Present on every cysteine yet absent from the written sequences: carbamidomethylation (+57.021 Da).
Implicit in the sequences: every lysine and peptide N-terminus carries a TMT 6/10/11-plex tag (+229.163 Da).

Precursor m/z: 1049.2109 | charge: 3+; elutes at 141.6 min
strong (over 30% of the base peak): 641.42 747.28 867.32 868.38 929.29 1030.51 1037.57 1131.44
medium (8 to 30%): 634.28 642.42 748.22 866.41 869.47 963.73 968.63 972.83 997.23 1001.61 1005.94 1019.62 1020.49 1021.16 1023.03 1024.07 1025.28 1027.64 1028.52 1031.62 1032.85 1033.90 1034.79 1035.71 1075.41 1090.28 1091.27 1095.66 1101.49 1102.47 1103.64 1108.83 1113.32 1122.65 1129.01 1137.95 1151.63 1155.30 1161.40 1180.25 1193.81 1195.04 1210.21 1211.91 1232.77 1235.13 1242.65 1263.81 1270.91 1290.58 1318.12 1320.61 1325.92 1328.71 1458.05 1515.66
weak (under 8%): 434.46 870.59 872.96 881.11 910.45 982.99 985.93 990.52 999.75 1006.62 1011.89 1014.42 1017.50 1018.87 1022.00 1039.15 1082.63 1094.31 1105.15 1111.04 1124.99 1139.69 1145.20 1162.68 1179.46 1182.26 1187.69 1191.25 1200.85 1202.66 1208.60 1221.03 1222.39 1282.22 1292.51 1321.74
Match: CMLLPWAPADMLDLSFSTPEPPAK, probability 90%
Calculated mass: 3144.6104 Da
Error: +0.2 ppm
Intensity explained: 37%
Source protein: Tubulin--tyrosine ligase-like protein 12 (Ttll12, Q3UDE2)
Position in protein: 249-272
Measured neutral mass: 3144.611 Da
Matched peaks:
- 634.28: b3
- 641.42: y4
- 642.42: y4 M+1
- 747.28: b4
- 748.22: b4 M+1
- 867.32: y6
- 868.38: y6 M+1
- 929.29: b14++
- 968.63: y7
- 972.83: b15++
- 1023.03: y17++
- 1030.51: b6
- 1031.62: b6 M+1
- 1101.49: b7
- 1131.44: b18-H2O++
- 1151.63: y19++
- 1202.66: y9
- 1515.66: b11

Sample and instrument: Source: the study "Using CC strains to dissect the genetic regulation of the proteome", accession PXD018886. organism=Mus musculus. Recorded for this sample: material: liver; strain: Collaborative Cross inbred strains (mixed); mixed: 10 Collaborative Cross mice of both sexes plus pooled reference channel. Digestion was done with trypsin. Precursors were fragmented using CID; instrument: Orbitrap Fusion Lumos. Fragment tolerance: 0.5 m/z.